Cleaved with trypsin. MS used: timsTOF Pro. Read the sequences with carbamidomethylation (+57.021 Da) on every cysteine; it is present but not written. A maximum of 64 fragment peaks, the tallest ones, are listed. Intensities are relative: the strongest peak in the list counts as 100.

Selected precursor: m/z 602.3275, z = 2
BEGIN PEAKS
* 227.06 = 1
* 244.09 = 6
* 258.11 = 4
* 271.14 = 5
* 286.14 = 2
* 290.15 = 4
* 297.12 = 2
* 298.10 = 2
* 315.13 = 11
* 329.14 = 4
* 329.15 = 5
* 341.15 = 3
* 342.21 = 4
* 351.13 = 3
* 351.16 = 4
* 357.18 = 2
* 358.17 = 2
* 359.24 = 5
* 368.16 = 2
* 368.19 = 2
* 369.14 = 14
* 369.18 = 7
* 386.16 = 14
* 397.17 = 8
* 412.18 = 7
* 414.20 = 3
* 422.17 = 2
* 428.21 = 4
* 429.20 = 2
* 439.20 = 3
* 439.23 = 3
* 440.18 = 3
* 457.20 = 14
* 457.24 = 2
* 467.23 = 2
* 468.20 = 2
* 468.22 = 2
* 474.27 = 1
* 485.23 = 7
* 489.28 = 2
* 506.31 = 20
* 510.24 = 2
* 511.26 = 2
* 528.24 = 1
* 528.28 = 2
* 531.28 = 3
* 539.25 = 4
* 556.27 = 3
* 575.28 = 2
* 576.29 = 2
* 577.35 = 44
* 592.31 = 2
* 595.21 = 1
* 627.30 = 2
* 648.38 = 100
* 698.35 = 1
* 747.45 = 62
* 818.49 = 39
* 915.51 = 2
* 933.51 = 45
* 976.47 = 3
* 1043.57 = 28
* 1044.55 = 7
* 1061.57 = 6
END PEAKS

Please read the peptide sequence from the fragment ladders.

Charge 2+ and m/z 602.3275 put the neutral mass of the precursor at 1202.640 Da.

y ladder as read from the C-terminus, with water plus a proton (19.018) as the base:
y 359.24: +340.22 = a gap, left open
y 506.31: +147.07 = F
y 577.35: +71.04 = A
y 648.38: +71.03 = A
y 747.45: +99.07 = V
y 818.49: +71.04 = A
y 933.51: +115.02 = D
y 1061.57: +128.06 = Q
Last y -> MH+ (whole peptide): 142.08 = possibly A + A

Start at 1.007 (a proton) and follow the b series from the N-terminus:
b 271.14: +270.13 = a gap consistent with N + R
b 386.16: +115.02 = D
b 457.20: +71.04 = A
b 556.27: +99.07 = V
b 698.35: +142.08 = possibly A + A

Combined: (142.08 Da)QDAVAAF(340.22 Da). These steps give only the mass of each gap.

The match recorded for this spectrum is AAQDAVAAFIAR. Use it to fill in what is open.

142.08 Da is AA, whose residues add up to 142.074.
340.22 Da is IAR, whose residues add up to 340.222.
The peptide's calculated mass is 1202.641 Da.

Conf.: very high
Annotation:
y6	648.38
y7	747.45
y9	933.51
y5	577.35
y8	818.49
y10-H2O	1043.57
y4	506.31
b4	386.16
b5	457.20
b4-NH3	369.14
internal-AQD	315.13
y10-NH3	1044.55
internal-QD	244.09
y10	1061.57
b3	271.14
y3	359.24
y3-NH3	342.21
internal-AAF	290.15
b6-NH3	539.25
b5-H2O	439.20
b6	556.27
internal-QDAV	414.20
b5-NH3	440.18
b4-H2O	368.16
a4	358.17
y9-H2O	915.51
y4-NH3	489.28
b8	698.35